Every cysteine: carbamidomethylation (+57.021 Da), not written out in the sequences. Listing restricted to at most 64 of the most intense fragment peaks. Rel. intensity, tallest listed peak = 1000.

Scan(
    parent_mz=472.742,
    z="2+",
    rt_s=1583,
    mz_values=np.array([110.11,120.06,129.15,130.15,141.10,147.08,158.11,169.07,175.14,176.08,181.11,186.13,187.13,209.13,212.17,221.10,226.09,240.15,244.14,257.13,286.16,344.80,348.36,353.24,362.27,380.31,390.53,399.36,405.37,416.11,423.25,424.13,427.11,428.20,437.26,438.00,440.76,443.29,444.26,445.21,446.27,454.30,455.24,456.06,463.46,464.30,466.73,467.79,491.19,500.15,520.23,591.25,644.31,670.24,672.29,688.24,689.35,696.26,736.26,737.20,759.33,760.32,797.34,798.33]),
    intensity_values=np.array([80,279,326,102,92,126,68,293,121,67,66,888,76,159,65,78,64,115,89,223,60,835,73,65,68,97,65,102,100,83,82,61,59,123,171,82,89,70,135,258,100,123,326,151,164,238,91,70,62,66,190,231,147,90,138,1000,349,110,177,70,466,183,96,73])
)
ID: GQAPAGTQSK [confident]
Modified residues: none; Formula: C38H65N13O15; Calculated monoisotopic mass: 943.4723 Da; Explained intensity: 56%; Cleavages seen: 7 of 9; Protein match: Protein transport protein Sec16A (Sec16a, E9QAT4); Observed mass: 943.469 Da
Annotation: 688.24: y7, 186.13: b2, 344.80: y7++, 759.33: y8, 689.35: y7 isotope, 129.15: y1-H2O, 169.07: b2-NH3, 445.21: y4-H2O, 591.25: y6, 257.13: b3, 520.23: y5, 760.32: y8 isotope, 444.26: y9++, 147.08: y1, 240.15: b3-NH3, 446.27: y4-H2O isotope, 380.31: y8++, 798.33: b9, 158.11: a2, 362.27: y3

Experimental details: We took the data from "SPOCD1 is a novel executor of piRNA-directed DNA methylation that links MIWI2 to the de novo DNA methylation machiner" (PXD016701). Taxon: Mus musculus. The sample: material: foetal testis; time: embryonic day 16.5; genotype: Spocd1 HA-tagged (Spocd1HA/+); treatment: benzonase; extract: anti-HA immunoprecipitation. The peptides result from digestion with trypsin. Instrument: Orbitrap Fusion Lumos; fragmentation: HCD. Fragments were measured at unit resolution, so match them within 0.5 m/z.